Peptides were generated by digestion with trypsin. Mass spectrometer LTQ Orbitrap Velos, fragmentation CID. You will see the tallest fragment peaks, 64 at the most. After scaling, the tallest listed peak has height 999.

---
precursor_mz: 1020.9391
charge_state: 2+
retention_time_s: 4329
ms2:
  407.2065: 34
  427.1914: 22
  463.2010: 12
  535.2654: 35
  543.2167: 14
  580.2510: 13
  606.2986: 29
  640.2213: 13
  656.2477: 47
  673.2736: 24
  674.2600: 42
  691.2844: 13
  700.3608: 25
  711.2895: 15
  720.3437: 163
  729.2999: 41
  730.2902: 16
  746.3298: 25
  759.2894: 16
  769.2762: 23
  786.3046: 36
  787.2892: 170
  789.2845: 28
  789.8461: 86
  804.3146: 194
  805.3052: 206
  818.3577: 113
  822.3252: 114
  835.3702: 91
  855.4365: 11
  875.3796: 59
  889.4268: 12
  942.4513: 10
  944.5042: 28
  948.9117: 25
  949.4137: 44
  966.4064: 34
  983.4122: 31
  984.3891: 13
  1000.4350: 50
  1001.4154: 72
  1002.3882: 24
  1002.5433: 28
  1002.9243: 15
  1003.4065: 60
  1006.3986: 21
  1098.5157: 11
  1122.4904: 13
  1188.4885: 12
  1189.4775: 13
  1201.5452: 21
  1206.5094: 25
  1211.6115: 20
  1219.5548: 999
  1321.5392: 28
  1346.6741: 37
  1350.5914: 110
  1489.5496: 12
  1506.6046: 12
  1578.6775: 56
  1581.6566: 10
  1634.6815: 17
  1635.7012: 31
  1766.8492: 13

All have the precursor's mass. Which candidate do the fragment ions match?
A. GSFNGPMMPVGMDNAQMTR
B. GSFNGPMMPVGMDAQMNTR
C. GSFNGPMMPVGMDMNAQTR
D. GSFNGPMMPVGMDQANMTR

Answer A: GSFNGPMMPVGMDNAQMTR.

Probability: 0.99
Ions assigned: 1219.5548 y(11), 805.3052 b(8)-NH3, 804.3146 b(8)-H2O, 720.3437 y(6), 822.3252 b(8), 818.3577 y(15)++, 1350.5914 y(12), 835.3702 y(7), 789.8461 y(14)++, 1001.4154 b(10)-NH3, 875.3796 y(16)++, 1578.6775 y(14), 1000.4350 b(10)-H2O, 949.4137 y(17)++ isotope, 674.2600 b(7)-NH3, 535.2654 y(4), 407.2065 y(3), 966.4064 y(8), 983.4122 y(18)-H2O++, 1635.7012 y(15), 606.2986 y(5), 1321.5392 b(13), 948.9117 y(17)++, 1206.5094 b(12), 673.2736 b(7)-H2O, 1201.5452 y(11)-H2O, 1006.3986 y(9)-NH3, 1634.6815 b(16), 543.2167 b(6)-NH3, 691.2844 b(7), 1122.4904 y(10), 1189.4775 b(12)-NH3, 1506.6046 b(15), 1188.4885 b(12)-H2O